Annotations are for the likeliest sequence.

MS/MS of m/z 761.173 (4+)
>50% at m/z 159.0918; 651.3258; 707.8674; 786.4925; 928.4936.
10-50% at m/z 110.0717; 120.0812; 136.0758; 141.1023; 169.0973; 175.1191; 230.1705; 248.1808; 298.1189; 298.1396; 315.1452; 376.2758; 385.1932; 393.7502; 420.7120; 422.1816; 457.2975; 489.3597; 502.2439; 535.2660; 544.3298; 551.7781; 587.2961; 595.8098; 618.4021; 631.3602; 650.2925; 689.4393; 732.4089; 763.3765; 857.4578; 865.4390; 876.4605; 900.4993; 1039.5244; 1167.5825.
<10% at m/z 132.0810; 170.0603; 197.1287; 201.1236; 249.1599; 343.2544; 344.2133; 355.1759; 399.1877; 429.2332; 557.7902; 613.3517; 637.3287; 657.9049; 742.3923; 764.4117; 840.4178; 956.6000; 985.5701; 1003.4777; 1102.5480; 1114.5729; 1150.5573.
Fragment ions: {"y1 +K[TMT6plex]": 376.2758, "y2 +L": 489.3597, "y3 +E": 618.4021, "y4 +A": 689.4393, "y5 +P": 786.4925, "y5++": 393.7502, "y7 +GI": 956.6000, "b7++": 385.1932, "b8 +A": 840.4178, "b8++": 420.7120, "b9 +Y": 1003.4777, "b9++": 502.2439, "b10 +V": 1102.5480, "b10++": 551.7781, "b11++ +A": 587.2961, "b12++ +Q": 651.3258, "b13++ +L": 707.8674, "b14++ +L": 764.4117, "b16++ +SD": 865.4390, "int. PA-CO": 141.1023, "int. PA": 169.0973, "int. LS": 201.1236, "int. PAE": 298.1396, "int. LLSD": 429.2332, "H immonium": 110.0717, "Y immonium": 136.0758, "tag ion": 230.1705}
Putative IDs: {"[TMT6plex]-GSGGGSHAYVAQLLSDLTAAGIPAELK[TMT6plex]": 0.99}
Modified residues: a TMT 6/10/11-plex tag on the N-terminus and a TMT 6/10/11-plex tag on K27; Bond coverage: 15 of 26; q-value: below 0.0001; Precursor neutral mass: 3040.663 Da; Order not fixed by the main ion series: G1-H7, S15-D16, L17-A20, G21-I22
Probable co-eluting peptide: [TMT6plex]-NLSSEPAWQYLLDIC[Carbamidomethyl]SR [z=3] - y1 175.1191, y3 422.1816, b2 457.2975, y4 535.2660, b3 544.3298, b4 631.3602, y5 650.2925, y6 763.3765, b6 857.4578, y7 876.4605, b7 928.4936, y8 1039.5244, b8 1114.5729, y9 1167.5825

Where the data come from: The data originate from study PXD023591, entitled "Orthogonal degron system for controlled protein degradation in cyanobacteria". The specimen is from Synechococcus elongatus PCC 7942 = FACHB-805. The sample: strain: PCC 7942; method: TMT labelling, nanoLC-MS/MS Q Exactive HF-X, HCD DDA; mixed conditions: uninduced, 2 h induced, 4 h induced degron system (3 replicates each). Enzyme used for proteolysis: trypsin.